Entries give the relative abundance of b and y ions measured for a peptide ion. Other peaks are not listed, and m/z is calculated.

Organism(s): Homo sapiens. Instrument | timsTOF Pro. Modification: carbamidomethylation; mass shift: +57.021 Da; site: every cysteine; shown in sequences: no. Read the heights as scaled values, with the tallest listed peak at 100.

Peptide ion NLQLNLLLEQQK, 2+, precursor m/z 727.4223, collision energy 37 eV
356.193	100	b3
403.230	44	y3
532.273	85	y4
583.320	39	b5
645.357	57	y5
758.441	54	y6
871.525	43	y7
985.568	50	y8
1051.615	42	b9
1098.652	33	y9
1226.710	42	y10

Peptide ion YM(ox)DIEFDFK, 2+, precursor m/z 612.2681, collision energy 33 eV
294.181	44	y2
311.106	53	b2
409.208	100	y3
426.133	40	b3
539.217	37	b4
556.277	19	y4
668.260	49	b5
685.319	73	y5
798.403	30	y6
913.430	53	y7
930.355	50	b7
1060.466	29	y8

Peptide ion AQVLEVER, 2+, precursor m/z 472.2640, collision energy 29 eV
403.230	47	y3
532.273	55	y4
640.366	11	b6
645.357	60	y5
744.425	100	y6
872.484	68	y7

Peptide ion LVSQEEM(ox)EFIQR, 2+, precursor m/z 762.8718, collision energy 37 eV
416.262	50	y3
557.293	89	b5
563.330	64	y4
692.373	79	y5
839.408	100	y6
968.451	48	y7
1097.493	64	y8
1312.584	53	y10

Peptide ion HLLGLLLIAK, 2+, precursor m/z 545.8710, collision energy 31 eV
251.150	10	b2
331.234	100	y3
364.234	38	b3
421.256	67	b4
444.318	31	y4
534.340	35	b5
557.402	29	y5
647.424	33	b6
670.486	55	y6
727.508	46	y7
760.508	52	b7
840.592	5	y8
873.592	36	b8
944.629	26	b9
953.676	10	y9

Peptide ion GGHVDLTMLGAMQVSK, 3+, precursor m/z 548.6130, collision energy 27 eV
333.213	36	y3
461.272	21	y4
466.204	37	b5
579.289	41	b6
592.312	30	y5
663.349	52	y6
680.336	43	b7
720.371	100	y7
811.377	45	b8
833.455	24	y8
924.461	20	b9
1052.519	24	b11

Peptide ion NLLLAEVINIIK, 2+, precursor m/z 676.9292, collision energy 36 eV
228.134	90	b2
341.218	82	b3
454.302	69	b4
487.324	93	y4
600.408	89	y5
699.476	100	y6
753.451	74	b7
828.519	63	y7
866.535	47	b8
899.556	71	y8
1012.640	51	y9
1125.724	81	y10

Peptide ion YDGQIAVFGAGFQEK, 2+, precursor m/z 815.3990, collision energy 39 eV
336.119	59	b3
464.178	41	b4
577.262	52	b5
648.299	45	b6
679.341	68	y6
736.362	73	y7
747.367	42	b7
883.431	50	y8
982.499	100	y9
1053.536	63	y10
1166.620	15	y11
1226.584	39	b12
1351.700	46	y13